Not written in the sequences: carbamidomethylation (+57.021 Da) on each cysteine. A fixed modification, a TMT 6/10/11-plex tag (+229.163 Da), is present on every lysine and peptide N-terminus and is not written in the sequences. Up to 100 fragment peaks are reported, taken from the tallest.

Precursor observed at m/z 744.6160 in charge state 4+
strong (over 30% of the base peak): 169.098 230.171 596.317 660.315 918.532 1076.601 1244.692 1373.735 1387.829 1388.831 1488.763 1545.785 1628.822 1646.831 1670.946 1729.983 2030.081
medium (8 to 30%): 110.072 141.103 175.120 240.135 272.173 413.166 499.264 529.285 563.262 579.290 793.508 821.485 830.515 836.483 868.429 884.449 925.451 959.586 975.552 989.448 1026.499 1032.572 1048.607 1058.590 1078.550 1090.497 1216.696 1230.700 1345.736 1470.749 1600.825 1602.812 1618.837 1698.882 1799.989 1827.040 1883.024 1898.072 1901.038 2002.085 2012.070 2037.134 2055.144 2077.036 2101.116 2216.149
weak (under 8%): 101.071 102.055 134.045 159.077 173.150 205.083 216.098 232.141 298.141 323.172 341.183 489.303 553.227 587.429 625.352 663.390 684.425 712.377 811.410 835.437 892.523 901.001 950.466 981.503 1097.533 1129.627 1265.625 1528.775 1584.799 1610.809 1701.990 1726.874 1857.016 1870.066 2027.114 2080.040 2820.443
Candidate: KSEDGTPAEDGTPAATGGSQPPSM(ox)GR
Estimated probability: 99%
Molecular formula: C116[13C]8H201N33[15N]2O47S
Intensity explained: 56%
Backbone bonds with an ion: 15 of 25
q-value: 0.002
Fragment matches: 175.120 y1 | 232.141 y2 | 563.262 y5 | 660.315 y6 | 989.448 y10 | 1090.497 y11 | 587.429 b1 | 918.532 b4 | 975.552 b5 | 1076.601 b6 | 1244.692 b8 | 1373.735 b9 | 1488.763 b10 | 1545.785 b11 | 1646.831 b12 | 499.264 y5-CH4SO | 596.317 y6-CH4SO | 811.410 y8-CH4SO | 868.429 y9-CH4SO | 925.451 y10-CH4SO | 1026.499 y11-CH4SO | 1097.533 y12-CH4SO | 1265.625 y14-CH4SO | 1058.590 b6-H2O | 1470.749 b10-H2O | 1628.822 b12-H2O | 1048.607 a6 | 1216.696 a8 | 1345.736 a9 | 1618.837 a12 | 216.098 internal-TGG | 240.135 internal-PAA | 298.141 internal-PAE | 323.172 internal-QPP | 341.183 internal-TPAA | 413.166 internal-PAED | 101.071 Imm-Q | 102.055 Imm-E | 230.171 intact tag

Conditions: The sample was sourced from Homo sapiens. The sample: strain: iPSC line with NKX2-1 GFP and SFTPC tdTomato reporters; material: iPSC-derived alveolar epithelial type 2 cells; genotype: doxycycline-inducible KRAS G12D in AAVS1; extract: whole proteome; tmt mix: doxycycline vs vehicle. Protease: trypsin. Spectrometer: Q Exactive HF-X. Multiply charged fragments may be listed at their singly charged m/z, since the data were charge-deconvoluted.